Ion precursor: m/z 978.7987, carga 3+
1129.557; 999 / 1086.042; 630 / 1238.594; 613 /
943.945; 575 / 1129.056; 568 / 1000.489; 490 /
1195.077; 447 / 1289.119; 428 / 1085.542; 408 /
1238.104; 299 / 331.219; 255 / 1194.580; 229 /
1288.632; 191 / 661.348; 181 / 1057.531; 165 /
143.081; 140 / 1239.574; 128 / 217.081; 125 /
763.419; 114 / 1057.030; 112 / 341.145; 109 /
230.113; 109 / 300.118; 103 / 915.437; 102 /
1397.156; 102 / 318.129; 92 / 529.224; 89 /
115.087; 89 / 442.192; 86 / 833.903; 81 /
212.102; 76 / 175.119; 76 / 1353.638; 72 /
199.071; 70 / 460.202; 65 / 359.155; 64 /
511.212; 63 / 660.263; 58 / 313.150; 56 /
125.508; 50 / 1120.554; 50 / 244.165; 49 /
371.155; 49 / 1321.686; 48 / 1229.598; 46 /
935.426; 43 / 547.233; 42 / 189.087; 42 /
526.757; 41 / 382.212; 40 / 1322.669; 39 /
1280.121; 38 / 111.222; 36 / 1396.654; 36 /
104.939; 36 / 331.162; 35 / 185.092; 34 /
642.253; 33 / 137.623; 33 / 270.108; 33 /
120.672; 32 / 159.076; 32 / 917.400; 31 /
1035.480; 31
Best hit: AASETSMSGILGYTEDAVVSSDFIGDRR
Match probability: 0.99
PTMs: none
Explained intensity: 75%
Cleavages seen: 17 of 27
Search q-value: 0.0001
Protein match: Glyceraldehyde-3-phosphate dehydrogenase (AXG93_4666s1030, A0A176W3A2)
Matched peaks: a2 at 115.087 | b2 at 143.081 | int(AS) at 159.076 | y1 at 175.119 | int(TS) at 189.087 | int(SE-H2O) at 199.071 | b3-H2O at 212.102 | int(SE) at 217.081 | b3 at 230.113 | int(SET-H2O) at 300.118 | int(SET) at 318.129 | a4 at 331.162 | y2 at 331.219 | b4-H2O at 341.145 | b4 at 359.155 | y6++ at 382.212 | b5-H2O at 442.192 | b5 at 460.202 | y9++ at 526.757 | b6-H2O at 529.224 | b6 at 547.233 | b7-H2O at 660.263 | y12++ at 661.348 | y6 at 763.419 | y15++ at 833.903 | y16++ at 915.437 | b10-H2O at 917.400 | y17++ at 943.945 | y18++ at 1000.489 | y9-NH3 at 1035.480 | y19++ at 1057.030 | y19++ isotope at 1057.531 | y20++ at 1085.542 | y20++ isotope at 1086.042 | y21++ at 1129.056 | y21++ isotope at 1129.557 | y22++ at 1194.580 | y22++ isotope at 1195.077 | y12 at 1321.686 | y26++ at 1396.654 | y26++ isotope at 1397.156

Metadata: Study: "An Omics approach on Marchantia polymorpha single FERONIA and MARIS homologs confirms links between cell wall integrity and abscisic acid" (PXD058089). Organism: Marchantia polymorpha. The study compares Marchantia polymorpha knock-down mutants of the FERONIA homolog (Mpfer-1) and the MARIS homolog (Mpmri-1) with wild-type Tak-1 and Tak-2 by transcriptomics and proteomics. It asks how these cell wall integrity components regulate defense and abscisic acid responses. Digest: trypsin. The measurements used Q Exactive Plus as the mass spectrometer and HCD for fragmentation.